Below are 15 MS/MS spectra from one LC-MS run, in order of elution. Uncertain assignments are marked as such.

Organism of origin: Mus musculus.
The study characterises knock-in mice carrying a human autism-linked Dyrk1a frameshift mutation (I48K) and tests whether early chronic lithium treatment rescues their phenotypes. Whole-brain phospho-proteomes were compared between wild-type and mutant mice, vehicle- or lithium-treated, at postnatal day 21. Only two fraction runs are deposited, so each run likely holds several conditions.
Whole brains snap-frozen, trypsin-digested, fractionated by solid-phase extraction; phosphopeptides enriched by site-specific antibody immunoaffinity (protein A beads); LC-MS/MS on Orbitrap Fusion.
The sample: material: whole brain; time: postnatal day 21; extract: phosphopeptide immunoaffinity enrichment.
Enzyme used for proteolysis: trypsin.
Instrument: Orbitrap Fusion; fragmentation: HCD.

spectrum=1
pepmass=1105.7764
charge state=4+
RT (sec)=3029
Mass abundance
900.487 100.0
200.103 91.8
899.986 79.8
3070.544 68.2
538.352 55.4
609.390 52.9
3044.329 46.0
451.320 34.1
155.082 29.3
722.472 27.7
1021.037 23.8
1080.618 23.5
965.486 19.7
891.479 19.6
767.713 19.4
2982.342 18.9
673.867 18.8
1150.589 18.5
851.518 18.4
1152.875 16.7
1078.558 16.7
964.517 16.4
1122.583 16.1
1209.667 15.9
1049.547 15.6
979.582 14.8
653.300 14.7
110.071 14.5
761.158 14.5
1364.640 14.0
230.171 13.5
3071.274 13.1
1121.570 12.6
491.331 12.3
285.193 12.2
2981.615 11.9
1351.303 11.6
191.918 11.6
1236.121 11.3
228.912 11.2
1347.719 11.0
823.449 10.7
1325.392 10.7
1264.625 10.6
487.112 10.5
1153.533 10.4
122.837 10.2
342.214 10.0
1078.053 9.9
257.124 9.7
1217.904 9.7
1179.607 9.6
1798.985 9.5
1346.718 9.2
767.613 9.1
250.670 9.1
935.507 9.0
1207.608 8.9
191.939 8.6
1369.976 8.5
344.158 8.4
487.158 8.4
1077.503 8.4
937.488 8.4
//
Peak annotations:
ion	m/z
y1	451.320
y2	538.352
Imm-H	110.071
Best hit: [TMTpro]-HGK[TMTpro]IVC[Carbamidomethyl]PNDPRFQDSS[Phospho]SEEEDIAEEADHSK[TMTpro] selected as M+1 (0.25); or [TMTpro]-C[Carbamidomethyl]LETAGITFSTLAM[Oxidation]LALAGWGYQEWY[Phospho]HMS[Phospho]TVK[TMTpro] (0.05); or [TMTpro]-C[Carbamidomethyl]LETAGITFSTLAMLALAGWGY[Phospho]QEWYHM[Oxidation]S[Phospho]TVK[TMTpro] (0.05)

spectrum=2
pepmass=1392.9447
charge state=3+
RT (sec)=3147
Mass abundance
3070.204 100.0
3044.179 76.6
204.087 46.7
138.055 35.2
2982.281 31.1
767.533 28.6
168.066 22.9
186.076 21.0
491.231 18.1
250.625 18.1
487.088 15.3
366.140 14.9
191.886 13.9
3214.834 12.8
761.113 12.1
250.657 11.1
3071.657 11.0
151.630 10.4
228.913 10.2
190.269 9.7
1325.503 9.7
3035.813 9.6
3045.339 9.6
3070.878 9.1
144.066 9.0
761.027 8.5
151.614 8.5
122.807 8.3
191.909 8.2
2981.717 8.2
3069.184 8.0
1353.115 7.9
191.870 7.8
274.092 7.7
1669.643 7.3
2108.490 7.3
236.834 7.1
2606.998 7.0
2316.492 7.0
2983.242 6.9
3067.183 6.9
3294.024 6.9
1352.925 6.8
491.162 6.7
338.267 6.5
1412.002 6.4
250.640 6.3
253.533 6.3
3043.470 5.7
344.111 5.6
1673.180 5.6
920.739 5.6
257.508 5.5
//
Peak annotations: none
Best hit: unidentified

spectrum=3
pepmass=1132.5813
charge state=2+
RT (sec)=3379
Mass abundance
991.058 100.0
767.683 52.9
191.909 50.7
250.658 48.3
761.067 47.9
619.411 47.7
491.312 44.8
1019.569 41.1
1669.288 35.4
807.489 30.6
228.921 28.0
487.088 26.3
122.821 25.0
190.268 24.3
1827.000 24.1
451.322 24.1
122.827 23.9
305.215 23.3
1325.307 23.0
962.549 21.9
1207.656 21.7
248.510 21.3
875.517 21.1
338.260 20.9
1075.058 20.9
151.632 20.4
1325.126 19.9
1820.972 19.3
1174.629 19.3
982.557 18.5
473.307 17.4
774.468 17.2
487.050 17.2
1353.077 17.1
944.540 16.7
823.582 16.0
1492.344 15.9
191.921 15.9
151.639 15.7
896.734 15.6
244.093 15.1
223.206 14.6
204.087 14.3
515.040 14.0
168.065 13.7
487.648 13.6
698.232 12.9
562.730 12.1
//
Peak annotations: none
Best hit: none found

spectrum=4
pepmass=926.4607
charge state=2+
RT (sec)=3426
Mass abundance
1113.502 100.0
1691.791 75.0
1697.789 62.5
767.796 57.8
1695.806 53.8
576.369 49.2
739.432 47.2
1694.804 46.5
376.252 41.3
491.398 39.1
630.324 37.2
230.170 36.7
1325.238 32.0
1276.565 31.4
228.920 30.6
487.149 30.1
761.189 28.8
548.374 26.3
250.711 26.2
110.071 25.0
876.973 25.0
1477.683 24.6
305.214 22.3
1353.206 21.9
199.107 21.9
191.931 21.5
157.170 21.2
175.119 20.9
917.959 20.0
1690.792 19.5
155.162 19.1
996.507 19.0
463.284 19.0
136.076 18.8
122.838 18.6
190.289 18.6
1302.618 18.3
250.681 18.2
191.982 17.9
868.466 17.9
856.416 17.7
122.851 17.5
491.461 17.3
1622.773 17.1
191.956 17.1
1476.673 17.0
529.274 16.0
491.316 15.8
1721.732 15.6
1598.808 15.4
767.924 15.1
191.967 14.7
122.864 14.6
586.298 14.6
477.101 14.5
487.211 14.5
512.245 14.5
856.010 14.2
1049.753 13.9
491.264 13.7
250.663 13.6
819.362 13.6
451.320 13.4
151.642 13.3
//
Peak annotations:
ion	m/z
y1	175.119
y4	529.274
y5	630.324
y7	856.416
y9	1113.502
y10	1276.565
y12	1476.673
b1	376.252
b2	463.284
b3	576.369
b4	739.432
b6	996.507
y4-NH3	512.245
a3	548.374
p-NH3++	917.959
Imm-Y	136.076
cleaved tag	305.214
y12 isotope	1477.683
Best hit: [TMTpro]-ASLYPC[Carbamidomethyl]PETPQER (0.99)
Error: -4.8 ppm; Protein: V-type proton ATPase 116 kDa subunit a 1 (Atp6v0a1, Q9Z1G4); Residues the ladder does not order: P5-C6, P7-E8, P10-E12

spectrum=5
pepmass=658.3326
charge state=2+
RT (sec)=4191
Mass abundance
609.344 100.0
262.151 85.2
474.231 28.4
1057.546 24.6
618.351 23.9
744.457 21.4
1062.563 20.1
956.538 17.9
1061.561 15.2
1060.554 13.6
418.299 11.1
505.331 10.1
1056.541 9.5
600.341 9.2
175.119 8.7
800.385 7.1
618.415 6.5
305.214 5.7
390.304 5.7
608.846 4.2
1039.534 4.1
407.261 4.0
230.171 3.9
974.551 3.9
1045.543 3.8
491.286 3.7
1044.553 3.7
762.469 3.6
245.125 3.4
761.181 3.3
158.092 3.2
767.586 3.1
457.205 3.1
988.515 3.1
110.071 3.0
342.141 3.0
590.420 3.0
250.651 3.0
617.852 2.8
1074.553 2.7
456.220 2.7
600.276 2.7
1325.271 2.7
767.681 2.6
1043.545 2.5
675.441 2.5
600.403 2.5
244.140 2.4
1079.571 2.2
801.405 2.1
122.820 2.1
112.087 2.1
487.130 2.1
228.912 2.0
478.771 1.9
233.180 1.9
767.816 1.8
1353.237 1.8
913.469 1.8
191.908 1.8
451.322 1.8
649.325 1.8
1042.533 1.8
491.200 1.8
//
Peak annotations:
ion	m/z
y1	175.119
y2	262.151
y4	474.231
b1	418.299
b2	505.331
b3	618.415
b4	675.441
y1-NH3	158.092
y2-H2O	244.140
y2-NH3	245.125
y4-H2O	456.220
y4-NH3	457.205
y6-H3PO4	600.276
y8-H3PO4	800.385
b3-H2O	600.403
b5-H3PO4	744.457
b7-H3PO4	956.538
a1	390.304
a3	590.420
p-H3PO4++	609.344
p-H2O++	649.325
Imm-R-NH3	112.087
cleaved tag	305.214
Best hit: [TMTpro]-LSLGS[Phospho]PDSR (0.98)
Error: +0.1 ppm; Protein: Probable G-protein coupled receptor 162 (Gpr162, Q3UN16); Residues the ladder does not order: P6-D7

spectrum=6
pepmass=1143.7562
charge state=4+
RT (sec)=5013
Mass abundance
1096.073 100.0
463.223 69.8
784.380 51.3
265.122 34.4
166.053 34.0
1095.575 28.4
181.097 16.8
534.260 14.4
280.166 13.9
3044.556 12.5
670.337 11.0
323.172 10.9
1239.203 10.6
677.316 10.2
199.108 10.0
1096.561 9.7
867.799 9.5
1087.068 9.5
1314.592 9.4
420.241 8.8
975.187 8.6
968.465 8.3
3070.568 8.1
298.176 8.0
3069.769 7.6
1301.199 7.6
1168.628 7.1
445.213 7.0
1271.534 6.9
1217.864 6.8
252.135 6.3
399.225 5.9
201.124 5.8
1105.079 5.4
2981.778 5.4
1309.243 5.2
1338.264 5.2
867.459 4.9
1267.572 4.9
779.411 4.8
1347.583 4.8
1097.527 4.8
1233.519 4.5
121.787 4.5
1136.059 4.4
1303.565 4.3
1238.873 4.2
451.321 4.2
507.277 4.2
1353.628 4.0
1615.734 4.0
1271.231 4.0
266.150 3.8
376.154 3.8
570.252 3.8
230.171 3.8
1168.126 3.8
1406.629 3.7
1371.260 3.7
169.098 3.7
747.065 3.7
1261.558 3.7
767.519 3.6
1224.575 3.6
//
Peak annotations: none
Best hit: no peptide assigned

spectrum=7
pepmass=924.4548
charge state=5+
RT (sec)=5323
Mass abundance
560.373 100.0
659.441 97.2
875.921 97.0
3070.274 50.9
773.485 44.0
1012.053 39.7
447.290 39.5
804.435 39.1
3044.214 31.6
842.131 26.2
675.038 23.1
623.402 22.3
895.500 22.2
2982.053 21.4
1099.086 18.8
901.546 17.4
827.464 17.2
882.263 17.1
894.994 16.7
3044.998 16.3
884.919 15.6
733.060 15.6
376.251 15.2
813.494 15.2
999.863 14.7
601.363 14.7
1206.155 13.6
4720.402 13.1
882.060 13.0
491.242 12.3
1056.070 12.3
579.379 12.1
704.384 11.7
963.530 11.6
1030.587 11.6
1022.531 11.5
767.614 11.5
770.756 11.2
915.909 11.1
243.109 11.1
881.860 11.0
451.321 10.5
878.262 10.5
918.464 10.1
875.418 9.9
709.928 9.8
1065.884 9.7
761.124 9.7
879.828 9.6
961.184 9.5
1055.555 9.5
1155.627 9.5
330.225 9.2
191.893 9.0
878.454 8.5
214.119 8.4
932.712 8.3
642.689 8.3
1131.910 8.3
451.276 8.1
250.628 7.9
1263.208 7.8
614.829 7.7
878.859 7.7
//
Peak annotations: none
Best hit: no reliable match

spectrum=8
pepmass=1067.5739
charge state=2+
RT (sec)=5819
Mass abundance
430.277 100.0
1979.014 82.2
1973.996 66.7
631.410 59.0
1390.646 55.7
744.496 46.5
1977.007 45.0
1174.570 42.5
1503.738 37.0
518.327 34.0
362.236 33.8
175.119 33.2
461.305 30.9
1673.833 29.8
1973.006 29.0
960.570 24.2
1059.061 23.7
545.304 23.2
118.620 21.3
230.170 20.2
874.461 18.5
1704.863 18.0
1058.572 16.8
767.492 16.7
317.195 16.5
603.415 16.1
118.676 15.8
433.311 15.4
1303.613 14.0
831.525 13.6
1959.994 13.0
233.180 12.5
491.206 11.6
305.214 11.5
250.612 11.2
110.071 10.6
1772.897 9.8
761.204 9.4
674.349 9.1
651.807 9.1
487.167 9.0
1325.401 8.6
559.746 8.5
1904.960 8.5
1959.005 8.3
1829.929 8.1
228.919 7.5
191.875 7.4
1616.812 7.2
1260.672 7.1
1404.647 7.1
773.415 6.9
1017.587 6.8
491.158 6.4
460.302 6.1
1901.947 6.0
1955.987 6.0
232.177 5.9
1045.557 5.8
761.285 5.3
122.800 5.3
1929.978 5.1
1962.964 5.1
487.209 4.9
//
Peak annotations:
ion	m/z
y1	175.119
y3	317.195
y4	430.277
y5	545.304
y6	674.349
y7	773.415
y8	874.461
y11	1174.570
y12	1303.613
y13	1390.646
y14	1503.738
y15	1616.812
y16	1673.833
y17	1772.897
b1	362.236
b2	461.305
b3	518.327
b4	631.410
b5	744.496
b6	831.525
b7	960.570
b8	1017.587
b10	1260.672
b14	1704.863
a2	433.311
a4	603.415
p-H2O++	1058.572
p-NH3++	1059.061
cleaved tag	305.214
Best hit: [TMTpro]-GVGIISEGNETVEDIAAR (0.99)
Error: +4.4 ppm; Residues the ladder does not order: N9-E10

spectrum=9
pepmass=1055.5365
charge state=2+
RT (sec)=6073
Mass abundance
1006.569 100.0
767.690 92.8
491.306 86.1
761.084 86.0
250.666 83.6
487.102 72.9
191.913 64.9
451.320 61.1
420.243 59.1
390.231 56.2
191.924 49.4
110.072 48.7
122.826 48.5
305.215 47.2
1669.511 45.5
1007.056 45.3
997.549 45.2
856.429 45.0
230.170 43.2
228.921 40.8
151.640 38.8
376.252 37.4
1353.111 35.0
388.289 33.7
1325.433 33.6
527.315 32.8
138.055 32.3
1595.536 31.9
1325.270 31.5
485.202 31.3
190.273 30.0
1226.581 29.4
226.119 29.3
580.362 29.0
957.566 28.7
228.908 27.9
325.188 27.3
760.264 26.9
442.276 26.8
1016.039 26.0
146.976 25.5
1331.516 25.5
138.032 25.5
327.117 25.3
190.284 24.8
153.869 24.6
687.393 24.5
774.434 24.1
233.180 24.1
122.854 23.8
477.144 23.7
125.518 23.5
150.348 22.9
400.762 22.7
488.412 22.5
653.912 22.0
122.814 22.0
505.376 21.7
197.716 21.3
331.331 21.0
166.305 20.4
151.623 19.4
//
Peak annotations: none
Best hit: no confident match

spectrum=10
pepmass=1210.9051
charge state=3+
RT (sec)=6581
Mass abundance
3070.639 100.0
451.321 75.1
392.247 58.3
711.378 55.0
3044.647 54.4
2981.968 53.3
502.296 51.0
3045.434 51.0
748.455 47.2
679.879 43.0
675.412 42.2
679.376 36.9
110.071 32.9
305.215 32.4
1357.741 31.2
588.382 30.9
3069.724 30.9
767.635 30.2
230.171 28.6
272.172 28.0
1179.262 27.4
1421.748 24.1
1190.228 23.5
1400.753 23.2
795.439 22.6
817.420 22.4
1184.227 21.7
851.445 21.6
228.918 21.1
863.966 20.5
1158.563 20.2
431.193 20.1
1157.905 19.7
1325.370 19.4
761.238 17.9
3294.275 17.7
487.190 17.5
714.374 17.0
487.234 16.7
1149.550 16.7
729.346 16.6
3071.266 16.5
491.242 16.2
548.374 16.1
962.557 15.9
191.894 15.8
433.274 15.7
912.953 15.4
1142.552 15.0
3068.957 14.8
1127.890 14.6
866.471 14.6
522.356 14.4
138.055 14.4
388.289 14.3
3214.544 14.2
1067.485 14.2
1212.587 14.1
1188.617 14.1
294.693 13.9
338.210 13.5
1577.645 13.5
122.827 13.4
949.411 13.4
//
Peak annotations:
ion	m/z
y1	451.321
y2	522.356
y4	748.455
y10	1421.748
y10++	711.378
b11	1577.645
y10-CH4SO	1357.741
y10-CH4SO++	679.376
cleaved tag	305.215
y10-CH4SO++ isotope	679.879
Best hit: [TMTpro]-M[Oxidation]DSS[Phospho]NTQGIENPGFETTPPFQGM[Oxidation]PEAK[TMTpro] (0.25); or [TMTpro]-M[Oxidation]DS[Phospho]SNTQGIENPGFETTPPFQGM[Oxidation]PEAK[TMTpro] (0.20); or [TMTpro]-M[Oxidation]DSSNT[Phospho]QGIENPGFETTPPFQGM[Oxidation]PEAK[TMTpro] (0.10)
Localization is not certain.

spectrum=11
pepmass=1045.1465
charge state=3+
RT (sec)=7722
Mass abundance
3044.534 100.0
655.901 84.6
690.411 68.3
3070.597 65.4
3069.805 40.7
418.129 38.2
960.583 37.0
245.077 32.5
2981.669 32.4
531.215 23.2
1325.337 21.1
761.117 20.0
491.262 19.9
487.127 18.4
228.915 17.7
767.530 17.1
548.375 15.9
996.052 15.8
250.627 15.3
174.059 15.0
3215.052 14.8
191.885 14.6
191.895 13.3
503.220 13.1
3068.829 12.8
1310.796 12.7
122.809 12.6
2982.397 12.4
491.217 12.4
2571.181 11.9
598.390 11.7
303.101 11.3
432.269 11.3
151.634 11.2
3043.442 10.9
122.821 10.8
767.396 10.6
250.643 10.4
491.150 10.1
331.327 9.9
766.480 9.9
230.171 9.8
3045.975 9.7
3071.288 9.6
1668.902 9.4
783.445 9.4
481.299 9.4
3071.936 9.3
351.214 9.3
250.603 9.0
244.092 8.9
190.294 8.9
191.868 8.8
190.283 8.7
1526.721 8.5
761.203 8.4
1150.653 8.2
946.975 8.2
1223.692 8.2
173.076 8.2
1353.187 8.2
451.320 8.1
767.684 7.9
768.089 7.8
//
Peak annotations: none
Best hit: unassigned

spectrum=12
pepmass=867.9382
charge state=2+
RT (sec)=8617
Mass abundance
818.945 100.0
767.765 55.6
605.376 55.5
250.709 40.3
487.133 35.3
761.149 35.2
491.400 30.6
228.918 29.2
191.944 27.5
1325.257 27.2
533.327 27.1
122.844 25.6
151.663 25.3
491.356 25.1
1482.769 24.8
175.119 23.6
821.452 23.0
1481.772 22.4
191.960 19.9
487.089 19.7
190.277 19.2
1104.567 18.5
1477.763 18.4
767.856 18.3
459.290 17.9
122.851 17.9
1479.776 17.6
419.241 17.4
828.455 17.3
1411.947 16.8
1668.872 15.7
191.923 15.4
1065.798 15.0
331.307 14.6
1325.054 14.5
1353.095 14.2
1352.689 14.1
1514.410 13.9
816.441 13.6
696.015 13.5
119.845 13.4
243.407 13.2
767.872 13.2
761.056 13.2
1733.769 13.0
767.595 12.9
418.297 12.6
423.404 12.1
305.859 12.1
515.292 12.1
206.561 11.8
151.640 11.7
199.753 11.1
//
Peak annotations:
ion	m/z
y1	175.119
y5	605.376
y7	821.452
b1	418.297
b2	533.327
y10-H3PO4	1104.567
b5-H3PO4	816.441
p-H3PO4++	818.945
Best hit: [TMTpro]-IDVS[Phospho]DTDLGIFR (0.75)

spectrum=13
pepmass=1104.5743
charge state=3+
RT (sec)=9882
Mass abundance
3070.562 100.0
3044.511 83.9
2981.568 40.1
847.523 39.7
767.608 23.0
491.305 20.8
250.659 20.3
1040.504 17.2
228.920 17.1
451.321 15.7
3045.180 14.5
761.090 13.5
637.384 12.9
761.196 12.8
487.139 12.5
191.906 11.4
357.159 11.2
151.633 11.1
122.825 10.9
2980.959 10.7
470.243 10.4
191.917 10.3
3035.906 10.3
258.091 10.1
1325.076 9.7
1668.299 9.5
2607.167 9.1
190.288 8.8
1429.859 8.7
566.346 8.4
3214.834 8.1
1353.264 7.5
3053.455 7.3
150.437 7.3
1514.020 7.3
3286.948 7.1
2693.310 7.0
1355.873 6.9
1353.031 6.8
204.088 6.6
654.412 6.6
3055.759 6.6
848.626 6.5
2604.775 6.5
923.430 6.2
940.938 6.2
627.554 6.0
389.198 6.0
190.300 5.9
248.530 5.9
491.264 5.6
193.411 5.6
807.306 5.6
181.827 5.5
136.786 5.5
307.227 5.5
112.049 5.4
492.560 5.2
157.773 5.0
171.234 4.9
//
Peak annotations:
ion	m/z
y1	451.321
y2	566.346
y3	637.384
y5	847.523
y10	1429.859
b6	1040.504
b5-H2O	923.430
Best hit: [TMTpro]-ET[Phospho]PTQVGNGGDTEVLPC[Carbamidomethyl]VLLPLADK[TMTpro] (0.85)
Error: -0.2 ppm; Protein: Junctional cadherin 5-associated protein (Jcad, Q5DTX6); Residues the ladder does not order: E1-V6, G7-L15, P16-L20, P21-L22

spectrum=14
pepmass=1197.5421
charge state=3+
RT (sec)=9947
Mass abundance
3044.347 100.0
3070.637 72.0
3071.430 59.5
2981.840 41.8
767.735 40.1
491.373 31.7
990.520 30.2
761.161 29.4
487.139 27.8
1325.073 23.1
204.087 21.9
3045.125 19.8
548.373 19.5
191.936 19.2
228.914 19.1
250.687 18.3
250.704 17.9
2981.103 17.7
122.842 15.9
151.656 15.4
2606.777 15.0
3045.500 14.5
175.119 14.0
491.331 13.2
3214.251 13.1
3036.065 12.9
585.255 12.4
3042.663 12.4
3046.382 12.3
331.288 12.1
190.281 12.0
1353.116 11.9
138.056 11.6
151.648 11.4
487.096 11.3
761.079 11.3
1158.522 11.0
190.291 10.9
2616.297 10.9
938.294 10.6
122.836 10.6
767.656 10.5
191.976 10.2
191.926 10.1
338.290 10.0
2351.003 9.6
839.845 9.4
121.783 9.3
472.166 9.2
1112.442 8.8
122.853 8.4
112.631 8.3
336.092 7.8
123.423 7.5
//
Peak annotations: none
Best hit: unknown

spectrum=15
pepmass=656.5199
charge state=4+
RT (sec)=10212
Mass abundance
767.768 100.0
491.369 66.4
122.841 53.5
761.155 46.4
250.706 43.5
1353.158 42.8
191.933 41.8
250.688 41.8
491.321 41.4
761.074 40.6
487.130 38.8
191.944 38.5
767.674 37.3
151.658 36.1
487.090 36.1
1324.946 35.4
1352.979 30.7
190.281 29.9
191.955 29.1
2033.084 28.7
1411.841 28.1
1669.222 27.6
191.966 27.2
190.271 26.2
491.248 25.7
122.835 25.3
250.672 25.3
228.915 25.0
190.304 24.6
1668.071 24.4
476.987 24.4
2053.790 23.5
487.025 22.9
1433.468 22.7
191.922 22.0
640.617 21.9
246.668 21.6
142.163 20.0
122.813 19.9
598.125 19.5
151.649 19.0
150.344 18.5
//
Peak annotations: none
Best hit: not identified